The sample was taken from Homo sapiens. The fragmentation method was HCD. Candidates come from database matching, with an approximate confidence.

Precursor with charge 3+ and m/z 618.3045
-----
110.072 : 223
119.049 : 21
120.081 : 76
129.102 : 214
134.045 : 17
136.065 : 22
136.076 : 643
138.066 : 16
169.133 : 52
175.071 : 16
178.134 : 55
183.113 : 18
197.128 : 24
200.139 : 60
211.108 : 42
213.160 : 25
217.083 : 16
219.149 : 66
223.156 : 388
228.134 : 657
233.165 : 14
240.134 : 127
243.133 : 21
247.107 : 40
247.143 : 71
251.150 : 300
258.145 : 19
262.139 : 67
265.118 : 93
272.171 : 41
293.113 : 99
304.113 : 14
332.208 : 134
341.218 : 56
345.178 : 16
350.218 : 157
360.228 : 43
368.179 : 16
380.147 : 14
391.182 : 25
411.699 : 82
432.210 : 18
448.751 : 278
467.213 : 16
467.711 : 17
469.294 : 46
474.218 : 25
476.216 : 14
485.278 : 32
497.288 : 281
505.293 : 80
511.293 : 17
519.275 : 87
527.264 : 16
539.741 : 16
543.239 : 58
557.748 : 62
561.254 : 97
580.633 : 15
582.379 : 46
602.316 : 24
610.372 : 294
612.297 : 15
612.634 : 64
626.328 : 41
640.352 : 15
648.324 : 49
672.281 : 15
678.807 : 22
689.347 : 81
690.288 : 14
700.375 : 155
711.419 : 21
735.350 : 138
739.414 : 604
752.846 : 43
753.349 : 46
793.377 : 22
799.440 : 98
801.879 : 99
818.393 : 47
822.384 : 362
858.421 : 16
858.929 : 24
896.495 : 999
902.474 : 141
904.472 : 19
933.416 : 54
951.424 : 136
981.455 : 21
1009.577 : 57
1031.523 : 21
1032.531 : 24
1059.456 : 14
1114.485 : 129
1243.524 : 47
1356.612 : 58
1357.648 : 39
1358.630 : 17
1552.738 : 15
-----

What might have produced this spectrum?
HIVFLEYESSEKEKD
Confidence: very strong, 99%
Next best: n/a

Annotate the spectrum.
ion	m/z
Imm-H	110.072
Imm-F	120.081
y1	134.045
Imm-Y	136.076
internal SS	175.071
internal IV	213.160
internal ES	217.083
internal VF-CO	219.149
a2	223.156
internal EK-H2O	240.134
internal LE	243.133
internal VF	247.143
b2	251.150
internal EK	258.145
y2	262.139
internal EY-CO	265.118
internal EY	293.113
internal ESS	304.113
b3-H2O	332.208
internal SEK	345.178
b3	350.218
internal IVF	360.228
y6 2+	368.179
internal YES	380.147
y3	391.182
y7 2+	411.699
internal SSEK	432.210
y8-H2O 2+	467.213
y8-H2O 2+ isotope	467.711
a4	469.294
internal SEKE	474.218
y8 2+	476.216
b4	497.288
y4	519.275
y9 2+	557.748
a5	582.379
b5	610.372
parent-H2O 3+	612.297
parent-NH3 3+	612.634
y5	648.324
y11 2+	678.807
a6	711.419
y6	735.350
b6	739.414
y13 2+	801.879
y7	822.384
y14 2+	858.421
y14 2+ isotope	858.929
b7	902.474
y8-H2O	933.416
y8	951.424
b8	1031.523
b8 isotope	1032.531
y9	1114.485
y10	1243.524
y11	1356.612

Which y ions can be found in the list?
y1, y2, y3, y4, y5, y6, y7, y8, y9, y10, y11, y13 and y14.